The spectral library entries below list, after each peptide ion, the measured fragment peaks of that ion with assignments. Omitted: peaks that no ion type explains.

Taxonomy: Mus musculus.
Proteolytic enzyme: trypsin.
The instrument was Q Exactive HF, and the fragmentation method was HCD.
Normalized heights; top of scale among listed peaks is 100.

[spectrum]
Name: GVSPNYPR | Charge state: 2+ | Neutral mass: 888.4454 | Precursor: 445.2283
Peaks
129.102: 100% <a2>
136.075: 9% <Y immonium>
157.096: 46% <b2>
158.092: 4% <y1-NH3>
175.118: 23% <y1>
185.091: 6% <internal SP>
212.101: 7% <internal PN>
244.127: 8% <b3>
255.144: 8% <y2-NH3>
272.170: 17% <y2>
299.134: 4% <internal SPN>
315.153: 6% <y5-NH3++>
323.667: 51% <y5++>
367.183: 7% <y6++>
418.204: 5% <y3-NH3>
435.233: 15% <y3>
532.251: 5% <y4-NH3>
549.276: 34% <y4>
646.328: 55% <y5>
697.332: 4% <b7-H2O>
733.360: 52% <y6>
Match probability: 0.99